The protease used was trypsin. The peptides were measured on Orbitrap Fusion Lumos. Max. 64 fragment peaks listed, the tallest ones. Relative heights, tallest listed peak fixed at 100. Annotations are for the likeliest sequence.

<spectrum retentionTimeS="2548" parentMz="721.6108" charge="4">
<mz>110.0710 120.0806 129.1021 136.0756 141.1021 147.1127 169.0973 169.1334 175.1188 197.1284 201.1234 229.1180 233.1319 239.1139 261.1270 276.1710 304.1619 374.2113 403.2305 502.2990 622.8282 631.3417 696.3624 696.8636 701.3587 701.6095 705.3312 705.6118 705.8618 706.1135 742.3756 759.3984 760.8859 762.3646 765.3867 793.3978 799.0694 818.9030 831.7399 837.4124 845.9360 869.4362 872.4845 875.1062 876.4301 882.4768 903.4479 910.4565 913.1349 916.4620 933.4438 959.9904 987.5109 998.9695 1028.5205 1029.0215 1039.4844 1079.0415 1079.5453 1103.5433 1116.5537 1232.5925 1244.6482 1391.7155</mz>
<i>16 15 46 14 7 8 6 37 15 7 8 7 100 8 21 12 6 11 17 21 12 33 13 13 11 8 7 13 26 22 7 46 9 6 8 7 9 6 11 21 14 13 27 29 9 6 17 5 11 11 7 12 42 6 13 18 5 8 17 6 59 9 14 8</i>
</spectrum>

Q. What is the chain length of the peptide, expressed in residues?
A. Peptide length = 24 residues.

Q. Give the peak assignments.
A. 175.12 is y1 +R | 304.16 is y2 +E | 403.23 is y3 +V | 502.30 is y4 +V | 631.34 is y5 +E | 759.40 is y6 +Q | 872.48 is y7 +I | 987.51 is y8 +D | 1116.55 is y9 +E | 1244.65 is y10 +K | 622.83 is y10^2+ | 1391.72 is y11 +F | 696.36 is y11^2+ | 760.89 is y12^2+ +E | 845.94 is y14^2+ +GI | 903.45 is y15^2+ +D | 959.99 is y16^2+ +L | 1028.52 is y17^2+ +H | 1079.04 is y18^2+ +T | 765.39 is y19^3+ +H | 799.07 is y20^3+ +T | 837.41 is y21^3+ +D | 875.11 is y22^3+ +I | 261.13 is b2 +M[+15.9949]I | 374.21 is b3 +I | 742.38 is y6-NH3 | 197.13 is b2-CH4SO | 233.13 is a2 | 705.61 is prec-CH4SO^4+ | 201.12 is int ID-CO | 229.12 is int ID | 239.11 is int TH | 276.17 is int FK | 110.07 is H immonium | 120.08 is F immonium | 696.86 is y11^2+ isotope | 705.86 is prec-CH4SO^4+ isotope | 706.11 is prec-CH4SO^4+ 2nd isotope | 1029.02 is y17^2+ isotope | 1079.55 is y18^2+ isotope

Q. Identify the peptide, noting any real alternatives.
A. M[+15.9949]IIDTHTHLDGIEFKEDIQEVVER (prob. 0.99)